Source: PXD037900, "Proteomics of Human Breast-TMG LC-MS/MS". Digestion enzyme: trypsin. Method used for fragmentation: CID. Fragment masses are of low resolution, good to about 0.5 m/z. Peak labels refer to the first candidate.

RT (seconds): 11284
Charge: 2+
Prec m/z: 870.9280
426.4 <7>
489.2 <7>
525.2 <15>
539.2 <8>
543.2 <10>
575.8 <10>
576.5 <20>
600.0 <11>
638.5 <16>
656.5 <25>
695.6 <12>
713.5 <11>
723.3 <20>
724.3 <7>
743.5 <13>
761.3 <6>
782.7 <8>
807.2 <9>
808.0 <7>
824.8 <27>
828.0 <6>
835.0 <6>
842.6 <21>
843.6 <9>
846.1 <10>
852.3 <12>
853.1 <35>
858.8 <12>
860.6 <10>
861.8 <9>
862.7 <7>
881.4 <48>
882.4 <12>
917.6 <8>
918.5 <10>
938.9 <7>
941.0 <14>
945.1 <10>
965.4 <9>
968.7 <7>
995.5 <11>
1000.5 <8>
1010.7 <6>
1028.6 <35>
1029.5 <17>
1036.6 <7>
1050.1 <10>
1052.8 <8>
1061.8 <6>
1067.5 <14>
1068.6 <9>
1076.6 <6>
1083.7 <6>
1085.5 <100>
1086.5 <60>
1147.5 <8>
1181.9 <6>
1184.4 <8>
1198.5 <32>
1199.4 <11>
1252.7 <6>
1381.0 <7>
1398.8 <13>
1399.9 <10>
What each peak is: 1085.5 is y10; 1086.5 is y10 M+1; 881.4 is y8; 1028.6 is y9; 1198.5 is y11; 656.5 is b7; 842.6 is b9-H2O or y16++; 723.3 is y6; 576.5 is y5; 1029.5 is y9 M+1; 638.5 is b7-H2O; 525.2 is b6-H2O; 1067.5 is y10-H2O; 1398.8 is y13; 882.4 is y8 M+1; 713.5 is b8; 1199.4 is y11 M+1; 600.0 is y11++; 860.6 is b9; 543.2 is b6 or y10++; 1399.9 is y13 M+1; 1068.6 is y10-H2O M+1; 917.6 is b10; 1000.5 is b11-H2O; 489.2 is y4; 724.3 is y6 M+1; 1252.7 is b13; 1010.7 is y9-H2O
Interpretation: GDAVSLIGFGTFSQGER, 99%
Modified residues: none; Formula: C76H117N21O26; Intensity explained: 61%; Bonds covered: 9 of 16; Order not fixed by the main ion series: G1-V4, S5-L6, Q14-R17